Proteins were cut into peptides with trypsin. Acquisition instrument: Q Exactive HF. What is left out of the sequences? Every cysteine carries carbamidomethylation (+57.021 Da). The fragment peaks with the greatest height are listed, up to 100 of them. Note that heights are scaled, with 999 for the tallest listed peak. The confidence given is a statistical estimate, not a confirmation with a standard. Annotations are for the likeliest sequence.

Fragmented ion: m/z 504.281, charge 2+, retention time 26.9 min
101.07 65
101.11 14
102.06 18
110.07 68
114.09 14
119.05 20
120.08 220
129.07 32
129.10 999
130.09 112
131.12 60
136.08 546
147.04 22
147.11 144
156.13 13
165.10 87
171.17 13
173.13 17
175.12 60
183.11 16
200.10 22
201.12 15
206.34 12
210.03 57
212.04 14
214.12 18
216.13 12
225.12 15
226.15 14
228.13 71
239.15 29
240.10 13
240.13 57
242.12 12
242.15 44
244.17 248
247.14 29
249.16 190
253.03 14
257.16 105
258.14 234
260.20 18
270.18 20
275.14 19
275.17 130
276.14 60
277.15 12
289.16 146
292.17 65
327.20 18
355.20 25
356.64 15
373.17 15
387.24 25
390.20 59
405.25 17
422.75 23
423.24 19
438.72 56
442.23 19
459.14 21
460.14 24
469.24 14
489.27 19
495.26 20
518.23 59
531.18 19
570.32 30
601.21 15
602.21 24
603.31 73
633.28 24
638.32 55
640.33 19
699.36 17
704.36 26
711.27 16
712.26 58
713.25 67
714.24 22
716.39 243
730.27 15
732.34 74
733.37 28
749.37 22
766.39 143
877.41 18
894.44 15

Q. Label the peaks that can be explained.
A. 101.07 -> Imm-Q, 101.11 -> Imm-K, 129.10 -> y1-H2O, 130.09 -> y1-NH3, 136.08 -> Imm-Y, 147.11 -> y1, 257.16 -> y2-H2O, 258.14 -> y2-NH3, 275.14 -> b2-NH3, 275.17 -> y2, 292.17 -> b2, 327.20 -> internal-LNV, 373.17 -> y3-NH3, 387.24 -> b3-H2O, 390.20 -> y3, 405.25 -> b3, 422.75 -> y7 2+, 442.23 -> internal-LNVD, 489.27 -> y4, 603.31 -> y5, 699.36 -> y6-NH3, 716.39 -> y6

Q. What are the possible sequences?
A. YKLNVDQK [almost certain]

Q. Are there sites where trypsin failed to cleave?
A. Missed sites: 1, after K2.

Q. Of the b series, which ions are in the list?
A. b2 and b3.